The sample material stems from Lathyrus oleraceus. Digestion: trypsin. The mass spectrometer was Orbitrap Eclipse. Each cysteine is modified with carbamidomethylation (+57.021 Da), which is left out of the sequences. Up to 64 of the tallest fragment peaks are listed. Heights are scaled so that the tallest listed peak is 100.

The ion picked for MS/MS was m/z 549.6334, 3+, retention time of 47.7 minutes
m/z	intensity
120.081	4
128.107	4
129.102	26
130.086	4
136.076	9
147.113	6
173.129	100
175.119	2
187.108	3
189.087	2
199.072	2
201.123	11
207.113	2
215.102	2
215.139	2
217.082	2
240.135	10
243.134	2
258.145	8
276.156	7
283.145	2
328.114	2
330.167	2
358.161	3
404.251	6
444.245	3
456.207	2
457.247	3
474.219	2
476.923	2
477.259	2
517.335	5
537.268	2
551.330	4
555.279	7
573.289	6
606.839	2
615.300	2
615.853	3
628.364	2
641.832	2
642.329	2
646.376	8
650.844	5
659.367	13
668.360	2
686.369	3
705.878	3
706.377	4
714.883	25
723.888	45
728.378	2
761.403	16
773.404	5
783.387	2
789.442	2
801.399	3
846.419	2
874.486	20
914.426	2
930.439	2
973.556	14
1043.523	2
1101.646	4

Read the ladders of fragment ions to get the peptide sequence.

The 3+ precursor ion, m/z 549.6334, has neutral mass 1645.878 Da.

The y series goes from the C-terminus, and its starting value is water plus a proton (19.018):
y1 147.113: +128.095 = K
y2 276.156: +129.043 = E
y3 404.251: +128.095 = K
y4 517.335: +113.084 = L/I
y5 646.376: +129.041 = E
y6 761.403: +115.027 = D
y7 874.486: +113.083 = L/I
y8 973.556: +99.070 = V
y9 1101.646: +128.090 = K
Difference between MH+ and the last y ion: 545.24 = a gap that this step does not resolve

b ions, from the N-terminus, starting at a proton (1.007):
b2 201.123: +200.116 = a gap (could be L/I + S, or T + V, in either order)
b3 330.167: +129.044 = E
b? 773.404: +443.237 = a gap that this step does not resolve

b 330.167 plus y 1101.646 differs from the neutral mass plus two protons by 216.08 = a gap (could be D + T, or E + S, in either order)

So far the sequence reads {200.116}E{216.08}KVLDELKEK, with masses in place of the unread parts. L stands for leucine or isoleucine, which have the same mass.

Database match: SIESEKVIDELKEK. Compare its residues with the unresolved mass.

Gap 200.116 -> SI (200.116)
Gap 216.08 -> SE (216.075)
The whole peptide comes to 1645.877 Da, against 1645.878 measured.

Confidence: secure, 99%
Annotated peaks: 173.13 is a2, 723.89 is y12^2, 129.10 is y1-H2O, 714.88 is y12-H2O^2, 874.49 is y7, 761.40 is y6, 973.56 is y8, 659.37 is y11^2, 201.12 is b2, 258.15 is y2-H2O, 646.38 is y5, 276.16 is y2, 404.25 is y3, 147.11 is y1, 517.34 is y4, 773.40 is b7, 130.09 is y1-NH3, 551.33 is y9^2, 1101.65 is y9, 444.25 is internal SEKV, 686.37 is b12^2, 358.16 is internal IDE, 615.85 is y10^2, 199.07 is internal ES-H2O, 243.13 is internal IE, 215.14 is internal IE-CO, 628.36 is y5-H2O, 330.17 is b3, 217.08 is internal ES, 606.84 is y10-H2O^2, 189.09 is internal ES-CO, 474.22 is internal ESEK